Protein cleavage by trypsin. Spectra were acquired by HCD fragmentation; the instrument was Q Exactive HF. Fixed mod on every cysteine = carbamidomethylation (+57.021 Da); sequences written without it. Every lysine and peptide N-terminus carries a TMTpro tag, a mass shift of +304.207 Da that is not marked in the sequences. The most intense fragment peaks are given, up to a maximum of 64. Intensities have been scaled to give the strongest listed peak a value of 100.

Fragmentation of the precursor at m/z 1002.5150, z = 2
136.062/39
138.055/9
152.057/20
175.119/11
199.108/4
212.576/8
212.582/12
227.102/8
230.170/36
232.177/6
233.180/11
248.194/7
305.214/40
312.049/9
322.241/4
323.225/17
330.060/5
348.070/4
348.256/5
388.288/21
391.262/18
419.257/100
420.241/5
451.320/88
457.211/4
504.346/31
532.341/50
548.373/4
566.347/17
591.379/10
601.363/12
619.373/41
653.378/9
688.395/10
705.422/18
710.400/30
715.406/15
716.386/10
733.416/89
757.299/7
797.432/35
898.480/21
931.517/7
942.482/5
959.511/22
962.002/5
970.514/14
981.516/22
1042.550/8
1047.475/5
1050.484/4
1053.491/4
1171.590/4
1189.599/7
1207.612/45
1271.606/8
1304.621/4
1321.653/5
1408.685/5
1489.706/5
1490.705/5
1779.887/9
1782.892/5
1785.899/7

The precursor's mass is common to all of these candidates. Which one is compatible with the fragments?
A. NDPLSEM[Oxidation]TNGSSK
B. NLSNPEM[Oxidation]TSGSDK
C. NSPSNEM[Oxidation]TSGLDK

B

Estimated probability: 99%
Identified fragments: 199.108 -> internal PE-28; 227.102 -> internal PE; 305.214 -> tag ion; 391.262 -> a1; 419.257 -> b1; 451.320 -> y1; 504.346 -> a2; 532.341 -> b2; 566.347 -> y2; 591.379 -> a3; 601.363 -> b3-18; 619.373 -> b3; 653.378 -> y3; 705.422 -> a4; 710.400 -> y4; 715.406 -> b4-18; 716.386 -> b4-17; 733.416 -> b4; 797.432 -> y5; 898.480 -> y6; 931.517 -> a6; 942.482 -> b6-17; 959.511 -> b6; 970.514 -> prec-64^2+; 981.516 -> y7-64; 1042.550 -> b7-64; 1207.612 -> y9-64; 1271.606 -> y9; 1321.653 -> y10-64; 1408.685 -> y11-64; 1489.706 -> b12-64; 1490.705 -> b12-64 iso1